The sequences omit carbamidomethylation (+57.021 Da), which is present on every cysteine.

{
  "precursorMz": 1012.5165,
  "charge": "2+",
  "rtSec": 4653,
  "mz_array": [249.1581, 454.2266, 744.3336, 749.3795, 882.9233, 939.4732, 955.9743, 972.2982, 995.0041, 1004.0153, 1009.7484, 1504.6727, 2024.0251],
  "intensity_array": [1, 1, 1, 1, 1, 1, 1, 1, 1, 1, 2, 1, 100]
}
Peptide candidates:
1. LPNELETYDEKGDFLIK - fairly confident
Mods: none | Theoretical neutral mass: 2023.0150 Da | Error: +1.7 ppm | Intensity explained: 94% | Bonds covered: 5 of 16 | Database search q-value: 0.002 | From protein: Homogentisate 1,2-dioxygenase (SAMN05444388_10987, A0A1M5S2T9) | Species: Flavobacterium johnsoniae | Termini: one end was not made by the enzyme | Stretches of unproven order: P2-E4, L5-D13, F14-L15
Peak labels:
454.2266 b4
744.3336 b13-NH3++
882.9233 b15++
939.4732 b16++
955.9743 y16++
1004.0153 p-NH3++
1504.6727 b13
2024.0251 p

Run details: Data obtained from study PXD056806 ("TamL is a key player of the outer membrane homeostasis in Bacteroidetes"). Species of origin: Flavobacterium johnsoniae. Experimental condition: medium: CYE medium. The protease used was trypsin. Instrument for these spectra: timsTOF Pro.